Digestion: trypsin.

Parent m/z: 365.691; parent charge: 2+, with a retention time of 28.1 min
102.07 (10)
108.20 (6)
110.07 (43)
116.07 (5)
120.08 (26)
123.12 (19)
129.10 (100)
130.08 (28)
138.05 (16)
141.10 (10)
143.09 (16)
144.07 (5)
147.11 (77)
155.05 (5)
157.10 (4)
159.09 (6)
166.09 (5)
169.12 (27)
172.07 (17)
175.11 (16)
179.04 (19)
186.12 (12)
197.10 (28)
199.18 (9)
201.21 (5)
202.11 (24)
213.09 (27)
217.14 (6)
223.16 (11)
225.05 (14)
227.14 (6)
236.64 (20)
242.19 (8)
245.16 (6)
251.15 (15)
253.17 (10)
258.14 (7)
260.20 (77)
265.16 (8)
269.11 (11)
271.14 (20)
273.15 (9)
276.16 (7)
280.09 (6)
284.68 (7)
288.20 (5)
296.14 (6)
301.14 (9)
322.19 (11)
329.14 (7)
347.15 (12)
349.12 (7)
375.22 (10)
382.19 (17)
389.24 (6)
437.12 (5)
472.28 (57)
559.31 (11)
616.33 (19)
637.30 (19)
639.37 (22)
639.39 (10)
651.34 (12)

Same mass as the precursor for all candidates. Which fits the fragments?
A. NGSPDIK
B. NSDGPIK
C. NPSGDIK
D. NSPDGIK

NGSPDIK, option A.

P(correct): 99%
Marked peaks: 129.10 y1-18, 147.11 y1, 155.05 b2-17, 172.07 b2, 236.64 y4^2, 242.19 y2-18, 260.20 y2, 375.22 y3, 472.28 y4, 559.31 y5, 616.33 y6